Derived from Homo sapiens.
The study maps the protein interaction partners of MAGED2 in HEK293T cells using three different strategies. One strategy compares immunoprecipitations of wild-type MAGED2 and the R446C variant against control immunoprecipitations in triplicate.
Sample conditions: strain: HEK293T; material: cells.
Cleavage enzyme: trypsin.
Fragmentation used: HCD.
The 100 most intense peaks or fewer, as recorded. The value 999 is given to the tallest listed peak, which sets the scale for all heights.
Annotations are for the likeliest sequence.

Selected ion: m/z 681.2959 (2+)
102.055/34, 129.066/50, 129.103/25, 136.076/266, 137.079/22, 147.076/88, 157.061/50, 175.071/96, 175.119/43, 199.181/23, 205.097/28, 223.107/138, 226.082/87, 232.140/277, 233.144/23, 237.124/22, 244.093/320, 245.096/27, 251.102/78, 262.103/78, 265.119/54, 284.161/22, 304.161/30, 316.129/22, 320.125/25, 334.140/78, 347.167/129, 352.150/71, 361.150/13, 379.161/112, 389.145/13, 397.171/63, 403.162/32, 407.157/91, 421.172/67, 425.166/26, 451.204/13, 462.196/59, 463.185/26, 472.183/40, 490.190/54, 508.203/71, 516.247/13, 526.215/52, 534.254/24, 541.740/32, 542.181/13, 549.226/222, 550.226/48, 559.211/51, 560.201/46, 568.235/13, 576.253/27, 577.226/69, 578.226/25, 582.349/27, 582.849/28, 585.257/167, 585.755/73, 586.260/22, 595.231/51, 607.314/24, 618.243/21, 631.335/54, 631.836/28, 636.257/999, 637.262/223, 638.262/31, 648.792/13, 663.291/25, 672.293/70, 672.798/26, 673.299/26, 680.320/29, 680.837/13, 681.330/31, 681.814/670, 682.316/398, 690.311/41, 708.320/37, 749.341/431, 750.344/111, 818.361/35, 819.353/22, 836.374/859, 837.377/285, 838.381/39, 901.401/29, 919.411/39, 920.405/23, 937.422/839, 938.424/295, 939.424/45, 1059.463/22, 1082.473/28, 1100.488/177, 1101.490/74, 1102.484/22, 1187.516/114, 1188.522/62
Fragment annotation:
y1 +R: 175.119
y2 +G: 232.140
y3 +D: 347.167
y4 +D: 462.196
y5 +S: 549.226
y6 +S: 636.257
y7 +I: 749.341
y8 +S: 836.374
y9 +T: 937.422
y10 +Y: 1100.488
y11 +S: 1187.516
b2 +SS: 175.071
b3 +S: 262.103
b4 +Y: 425.166
b5 +T: 526.215
y6-H2O: 618.243
y8-H2O: 818.361
y8-NH3: 819.353
y9-H2O: 919.411
y10-H2O: 1082.473
y10-H2O++: 541.740
y11-H2O++: 585.257
b2-H2O: 157.061
b3-H2O: 244.093
b4-H2O: 407.157
b5-H2O: 508.203
b6-H2O: 595.231
b7-H2O: 708.320
a2: 147.076
a4: 397.171
parent-H2O++: 672.293
internal-SY-CO: 223.107
internal-YT-CO: 237.124
internal-SY: 251.102
internal-YT: 265.119
internal-SYT-H2O: 334.140
internal-SYT: 352.150
immonium Y: 136.076
immonium Y isotope: 137.079
y2 isotope: 233.144
b3-H2O isotope: 245.096
y5 isotope: 550.226
y11-H2O++ isotope: 585.755
y11-H2O++ 2nd isotope: 586.260
y6 isotope: 637.262
y6 2nd isotope: 638.262
parent-H2O++ isotope: 672.798
parent-H2O++ 2nd isotope: 673.299
y7 isotope: 750.344
y8 isotope: 837.377
y8 2nd isotope: 838.381
y9 isotope: 938.424
y9 2nd isotope: 939.424
y10 isotope: 1101.490
y10 2nd isotope: 1102.484
y11 isotope: 1188.522
Proposed sequence: SSSYTSISSDDGR
Conf.: 0.99
Mods: none
Molecular formula: C53H84N16O26
Calculated monoisotopic mass: 1360.5743 Da
Cleavages seen: 11 of 12
From protein: NK-tumor recognition protein (NKTR, P30414)
Location: 741-753
Observed mass: 1360.577 Da